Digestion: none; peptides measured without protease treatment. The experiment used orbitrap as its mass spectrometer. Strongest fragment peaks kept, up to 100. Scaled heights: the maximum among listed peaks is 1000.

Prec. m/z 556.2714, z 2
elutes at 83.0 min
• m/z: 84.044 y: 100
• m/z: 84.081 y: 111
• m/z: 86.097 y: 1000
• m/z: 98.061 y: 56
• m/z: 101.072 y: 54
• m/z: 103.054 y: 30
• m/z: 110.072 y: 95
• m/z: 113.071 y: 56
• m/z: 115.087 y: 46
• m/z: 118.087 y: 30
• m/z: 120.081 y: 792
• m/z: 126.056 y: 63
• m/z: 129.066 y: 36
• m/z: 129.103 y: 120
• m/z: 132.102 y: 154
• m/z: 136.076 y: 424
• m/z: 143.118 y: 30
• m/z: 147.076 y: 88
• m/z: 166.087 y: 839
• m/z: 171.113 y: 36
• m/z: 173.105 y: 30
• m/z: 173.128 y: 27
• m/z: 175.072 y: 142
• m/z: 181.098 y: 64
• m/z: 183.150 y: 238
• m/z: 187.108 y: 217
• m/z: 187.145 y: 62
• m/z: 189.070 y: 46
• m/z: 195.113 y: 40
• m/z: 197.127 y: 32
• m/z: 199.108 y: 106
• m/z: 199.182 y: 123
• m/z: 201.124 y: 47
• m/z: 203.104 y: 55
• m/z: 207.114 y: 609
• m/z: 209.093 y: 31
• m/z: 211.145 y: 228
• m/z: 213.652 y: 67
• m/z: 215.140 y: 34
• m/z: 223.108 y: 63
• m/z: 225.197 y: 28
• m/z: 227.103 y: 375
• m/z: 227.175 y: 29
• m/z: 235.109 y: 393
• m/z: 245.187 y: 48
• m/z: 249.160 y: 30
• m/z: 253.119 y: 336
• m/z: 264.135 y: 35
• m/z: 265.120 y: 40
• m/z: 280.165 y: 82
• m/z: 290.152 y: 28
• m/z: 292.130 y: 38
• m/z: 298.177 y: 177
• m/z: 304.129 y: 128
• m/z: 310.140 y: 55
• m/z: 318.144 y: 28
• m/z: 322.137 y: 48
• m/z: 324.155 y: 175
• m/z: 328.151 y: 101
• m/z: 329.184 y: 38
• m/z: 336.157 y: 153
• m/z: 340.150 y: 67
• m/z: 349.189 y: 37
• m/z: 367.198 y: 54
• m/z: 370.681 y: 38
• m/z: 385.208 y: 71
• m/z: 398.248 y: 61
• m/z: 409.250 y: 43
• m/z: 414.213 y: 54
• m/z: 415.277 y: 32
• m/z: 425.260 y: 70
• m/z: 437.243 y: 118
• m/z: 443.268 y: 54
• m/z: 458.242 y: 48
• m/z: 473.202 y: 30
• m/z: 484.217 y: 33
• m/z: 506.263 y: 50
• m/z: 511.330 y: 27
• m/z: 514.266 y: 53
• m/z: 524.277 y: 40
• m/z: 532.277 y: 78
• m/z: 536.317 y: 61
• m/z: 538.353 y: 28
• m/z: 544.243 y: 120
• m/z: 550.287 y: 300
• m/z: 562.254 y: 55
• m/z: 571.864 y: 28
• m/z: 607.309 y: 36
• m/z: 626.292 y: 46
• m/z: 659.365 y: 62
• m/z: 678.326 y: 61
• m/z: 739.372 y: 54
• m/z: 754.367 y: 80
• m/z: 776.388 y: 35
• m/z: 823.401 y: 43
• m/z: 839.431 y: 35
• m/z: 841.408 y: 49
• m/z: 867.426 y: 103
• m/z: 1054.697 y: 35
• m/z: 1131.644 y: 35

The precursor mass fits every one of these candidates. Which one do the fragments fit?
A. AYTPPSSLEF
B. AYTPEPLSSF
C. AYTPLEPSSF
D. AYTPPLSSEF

B, sequence AYTPEPLSSF. Matching the b and y ions to the spectrum gives 4 for A, 8 for B, 6 for C and 4 for D.

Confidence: 99%
Fragment assignments: 166.087 -> y1 +F, 253.119 -> y2 +S, 340.150 -> y3 +S, 550.287 -> y5 +PL, 776.388 -> y7 +PE, 235.109 -> b2 +AY, 336.157 -> b3 +T, 562.254 -> b5 +PE, 322.137 -> y3-H2O, 532.277 -> y5-H2O, 318.144 -> b3-H2O, 544.243 -> b5-H2O, 841.408 -> b8-H2O, 207.114 -> a2, 147.076 -> SS-CO internal, 171.113 -> TP-CO internal, 173.128 -> LS-CO internal, 175.072 -> SS internal, 181.098 -> TP-H2O internal, 183.150 -> PL-CO internal, 199.108 -> TP internal, 201.124 -> LS internal, 209.093 -> PE-H2O internal, 211.145 -> PL internal, 227.103 -> PE internal, 265.120 -> YT internal, 280.165 -> PLS-H2O internal, 298.177 -> PLS internal, 310.140 -> TPE-H2O internal, 324.155 -> PEP internal, 328.151 -> TPE internal, 385.208 -> PLSS internal, 437.243 -> PEPL internal, 524.277 -> PEPLS internal, 84.044 -> imm. E-H2O, 86.097 -> imm. L/I, 120.081 -> imm. F, 136.076 -> imm. Y